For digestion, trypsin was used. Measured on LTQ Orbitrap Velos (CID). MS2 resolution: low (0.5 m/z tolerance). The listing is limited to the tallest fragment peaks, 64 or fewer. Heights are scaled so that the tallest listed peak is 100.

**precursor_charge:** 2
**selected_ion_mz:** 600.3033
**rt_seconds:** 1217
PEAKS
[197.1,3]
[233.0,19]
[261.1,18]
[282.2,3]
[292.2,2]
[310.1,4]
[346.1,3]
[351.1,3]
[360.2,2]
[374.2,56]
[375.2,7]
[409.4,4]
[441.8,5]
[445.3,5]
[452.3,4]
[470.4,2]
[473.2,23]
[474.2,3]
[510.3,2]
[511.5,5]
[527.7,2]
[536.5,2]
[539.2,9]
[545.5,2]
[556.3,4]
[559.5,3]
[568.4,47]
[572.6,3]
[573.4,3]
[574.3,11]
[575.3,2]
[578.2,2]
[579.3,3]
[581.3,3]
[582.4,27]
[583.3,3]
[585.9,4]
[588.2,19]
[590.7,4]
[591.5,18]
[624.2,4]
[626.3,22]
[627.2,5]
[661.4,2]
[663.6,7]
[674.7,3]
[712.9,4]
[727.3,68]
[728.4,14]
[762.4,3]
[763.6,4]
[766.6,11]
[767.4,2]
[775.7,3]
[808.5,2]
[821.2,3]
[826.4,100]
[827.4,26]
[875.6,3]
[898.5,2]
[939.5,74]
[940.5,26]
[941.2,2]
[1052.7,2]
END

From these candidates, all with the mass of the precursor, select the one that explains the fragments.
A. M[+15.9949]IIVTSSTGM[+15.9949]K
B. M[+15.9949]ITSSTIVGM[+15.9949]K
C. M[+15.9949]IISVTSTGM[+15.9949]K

A, namely M[+15.9949]IIVTSSTGM[+15.9949]K. Matches among the b and y ions: 14 for A, 7 for B and 10 for C.

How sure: 99%
Fragment assignments: y8 (826.4), y9 (939.5), y7 (727.3), b3 (374.2), y8 iso1 (827.4), y9 iso1 (940.5), b4 (473.2), y6 (626.3), a2 (233.0), b2 (261.1), prec-18(2+) (591.5), y7 iso1 (728.4), b5 (574.3), y5 (539.2), b3 iso1 (375.2), a4 (445.3), y6 iso1 (627.2), b5-18 (556.3), y4 (452.3), a3 (346.1), b4 iso1 (474.2), y3 (351.1), b5 iso1 (575.3), b6 (661.4)